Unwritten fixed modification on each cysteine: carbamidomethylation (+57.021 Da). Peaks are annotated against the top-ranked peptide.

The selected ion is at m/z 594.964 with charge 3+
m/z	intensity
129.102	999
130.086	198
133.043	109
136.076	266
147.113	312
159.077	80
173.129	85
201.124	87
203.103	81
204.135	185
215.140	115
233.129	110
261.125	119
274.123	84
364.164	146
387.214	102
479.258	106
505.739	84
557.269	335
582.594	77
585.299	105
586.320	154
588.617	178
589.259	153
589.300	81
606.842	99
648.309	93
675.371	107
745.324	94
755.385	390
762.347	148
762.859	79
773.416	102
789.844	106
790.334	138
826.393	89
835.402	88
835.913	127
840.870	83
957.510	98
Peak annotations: 147.113 [y1 +K]; 773.416 [y7]; 387.214 [y7^2+]; 957.510 [y9 +PS]; 479.258 [y9^2+]; 606.842 [y11^2+ +RV]; 675.371 [y12^2+ +H]; 755.385 [y13^2+ +C]; 835.402 [y14^2+ +C]; 557.269 [y14^3+]; 274.123 [b2 +LC]; 364.164 [b5^2+ +CHR]; 826.393 [b6 +V]; 505.739 [b8^2+ +PS]; 762.347 [b13^2+]; 129.102 [y1-18]; 130.086 [y1-17]; 133.043 [imm(C(cam))]
Top candidate: LCCHRVPSPNSTNLK - 99%
Modified residues: only the fixed ones | Chemical formula: C73H123N25O23S2 | Monoisotopic mass: 1781.8665 Da | Backbone bonds with an ion: 9 of 14 | Order taken from the database: P7-S8, P9-N13

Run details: Tandem mass spectra were obtained by HCD. The peptides are synthetic standards.